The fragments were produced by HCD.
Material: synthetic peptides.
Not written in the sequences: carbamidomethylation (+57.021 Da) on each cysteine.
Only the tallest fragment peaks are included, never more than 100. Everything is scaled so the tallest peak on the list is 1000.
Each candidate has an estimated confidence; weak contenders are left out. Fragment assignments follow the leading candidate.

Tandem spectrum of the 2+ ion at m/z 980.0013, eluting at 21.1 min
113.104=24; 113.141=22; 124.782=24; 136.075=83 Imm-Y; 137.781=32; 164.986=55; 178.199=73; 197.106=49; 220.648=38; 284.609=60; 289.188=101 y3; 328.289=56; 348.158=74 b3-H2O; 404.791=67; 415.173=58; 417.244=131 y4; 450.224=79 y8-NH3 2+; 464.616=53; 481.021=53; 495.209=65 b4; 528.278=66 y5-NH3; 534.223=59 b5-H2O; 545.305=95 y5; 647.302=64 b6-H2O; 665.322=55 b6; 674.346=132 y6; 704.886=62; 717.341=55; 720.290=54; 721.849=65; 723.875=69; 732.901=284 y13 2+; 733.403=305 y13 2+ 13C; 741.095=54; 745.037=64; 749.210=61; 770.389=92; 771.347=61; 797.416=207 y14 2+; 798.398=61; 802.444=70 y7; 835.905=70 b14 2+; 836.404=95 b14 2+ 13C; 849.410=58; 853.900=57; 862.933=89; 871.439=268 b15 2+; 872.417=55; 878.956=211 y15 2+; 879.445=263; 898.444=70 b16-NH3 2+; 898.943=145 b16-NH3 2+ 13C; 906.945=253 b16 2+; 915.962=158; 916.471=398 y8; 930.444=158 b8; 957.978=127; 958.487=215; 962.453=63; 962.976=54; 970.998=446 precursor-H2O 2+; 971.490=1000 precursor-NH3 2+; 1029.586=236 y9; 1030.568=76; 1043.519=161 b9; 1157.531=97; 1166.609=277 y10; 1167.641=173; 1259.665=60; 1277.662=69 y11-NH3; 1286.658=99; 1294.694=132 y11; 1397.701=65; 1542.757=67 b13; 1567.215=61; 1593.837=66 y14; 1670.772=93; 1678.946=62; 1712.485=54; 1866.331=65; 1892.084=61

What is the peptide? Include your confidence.
TTYEGLQHLNKEQQAAK
Conf.: almost certain
Other candidates: none found

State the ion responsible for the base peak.
The peak at m/z 971.490 belongs to precursor-NH3 2+, i.e. the whole peptide after loss of ammonia.